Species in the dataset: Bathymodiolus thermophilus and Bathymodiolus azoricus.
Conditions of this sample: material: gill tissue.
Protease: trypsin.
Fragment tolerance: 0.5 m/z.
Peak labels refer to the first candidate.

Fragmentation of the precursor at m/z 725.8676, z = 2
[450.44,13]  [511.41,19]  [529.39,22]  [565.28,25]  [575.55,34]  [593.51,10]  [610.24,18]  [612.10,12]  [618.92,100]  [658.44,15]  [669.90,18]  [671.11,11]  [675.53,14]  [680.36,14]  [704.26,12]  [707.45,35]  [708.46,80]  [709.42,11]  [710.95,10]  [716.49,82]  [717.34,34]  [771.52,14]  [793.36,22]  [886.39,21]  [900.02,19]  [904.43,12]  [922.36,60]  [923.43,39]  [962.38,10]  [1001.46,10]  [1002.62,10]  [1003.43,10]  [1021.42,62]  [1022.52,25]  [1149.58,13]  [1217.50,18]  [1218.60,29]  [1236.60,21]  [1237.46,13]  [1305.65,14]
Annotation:
- 450.44: y4
- 565.28: y5
- 680.36: y6
- 793.36: y7
- 922.36: y8
- 1021.42: y9
- 1149.58: y10
- 575.55: y10++
- 1236.60: y11
- 618.92: y11++
- 675.53: y12++
- 529.39: b5
- 658.44: b6
- 771.52: b7
- 886.39: b8
- 1001.46: b9
- 1217.50: b11
- 904.43: y8-H2O
- 1218.60: y11-H2O
- 511.41: b5-H2O or y9++
- 716.49: precursor-H2O++
- 923.43: y8 13C
- 1022.52: y9 13C
- 1237.46: y11 13C
Best candidate: TISKVEIDDTDSK
Confidence in the match: 0.99
Other possibilities: none
Theoretical neutral mass: 1449.7199 Da